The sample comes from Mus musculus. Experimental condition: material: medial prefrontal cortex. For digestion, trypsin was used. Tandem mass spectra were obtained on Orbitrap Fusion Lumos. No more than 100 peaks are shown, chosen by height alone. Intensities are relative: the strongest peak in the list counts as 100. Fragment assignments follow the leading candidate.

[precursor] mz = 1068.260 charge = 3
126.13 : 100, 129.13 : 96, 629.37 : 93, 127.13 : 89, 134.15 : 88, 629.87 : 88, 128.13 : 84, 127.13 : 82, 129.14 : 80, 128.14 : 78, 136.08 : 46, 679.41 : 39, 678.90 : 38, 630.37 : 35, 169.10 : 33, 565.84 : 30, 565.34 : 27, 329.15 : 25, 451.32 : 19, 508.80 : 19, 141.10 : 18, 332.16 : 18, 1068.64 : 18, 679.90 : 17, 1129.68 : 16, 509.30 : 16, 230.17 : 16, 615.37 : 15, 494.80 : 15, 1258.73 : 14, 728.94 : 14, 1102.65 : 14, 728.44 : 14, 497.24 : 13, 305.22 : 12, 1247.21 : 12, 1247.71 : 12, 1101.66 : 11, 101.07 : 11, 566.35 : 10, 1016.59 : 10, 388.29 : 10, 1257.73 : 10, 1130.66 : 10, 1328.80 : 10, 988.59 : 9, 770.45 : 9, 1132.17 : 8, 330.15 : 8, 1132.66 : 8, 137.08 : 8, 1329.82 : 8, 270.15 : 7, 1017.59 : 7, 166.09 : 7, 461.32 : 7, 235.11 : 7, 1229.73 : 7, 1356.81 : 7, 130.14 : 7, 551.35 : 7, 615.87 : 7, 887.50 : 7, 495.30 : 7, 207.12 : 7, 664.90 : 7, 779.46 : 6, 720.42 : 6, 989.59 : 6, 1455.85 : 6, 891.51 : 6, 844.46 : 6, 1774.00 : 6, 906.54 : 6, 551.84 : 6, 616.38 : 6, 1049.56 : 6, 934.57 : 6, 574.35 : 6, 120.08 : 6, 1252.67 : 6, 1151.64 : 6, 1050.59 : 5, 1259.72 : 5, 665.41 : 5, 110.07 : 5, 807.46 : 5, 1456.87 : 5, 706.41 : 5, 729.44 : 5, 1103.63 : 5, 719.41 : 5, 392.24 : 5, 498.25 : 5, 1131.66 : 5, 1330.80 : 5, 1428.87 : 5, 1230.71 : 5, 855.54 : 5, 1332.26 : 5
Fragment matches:
y1 166.09
y2 329.15
y4 497.24
y21^3 844.46
b1 461.32
b7 1016.59
b7^2 508.80
b8 1129.68
b8^2 565.34
b9 1257.73
b9^2 629.37
b10 1356.81
b10^2 678.90
b11 1455.85
b11^2 728.44
b12-NH3^2 770.45
a7 988.59
a10 1328.80
internal TPA 270.15
internal PAY 332.16
internal TDGK[+304.2071] 706.41
internal GK[+304.2071]TE 720.42
immonium Q 101.07
immonium F 120.08
immonium Y 136.08
whole tag 305.22
reporter 126.13
reporter 127.13
reporter 127.13
reporter 128.13
reporter 128.14
reporter 129.13
reporter 129.14
reporter 130.14
reporter 134.15
immonium Y iso1 137.08
y2 iso1 330.15
y4 iso1 498.25
b7^2 iso1 509.30
b8^2 iso1 565.84
b8^2 iso2 566.35
b9^2 iso1 629.87
b9^2 iso2 630.37
b10^2 iso1 679.41
b10^2 iso2 679.90
b11^2 iso1 728.94
a7 iso1 989.59
b7 iso1 1017.59
b9 iso1 1258.73
b9 iso2 1259.72
Rank 1: [+304.2071]-RPNSGSLIQVVTTDGK[+304.2071]TELTPAYF, 0.90
Chemical formula: C131[13C]14H234N32[15N]4O44
Calculated mass: 3201.7531 Da
Bond coverage: 10 of 23
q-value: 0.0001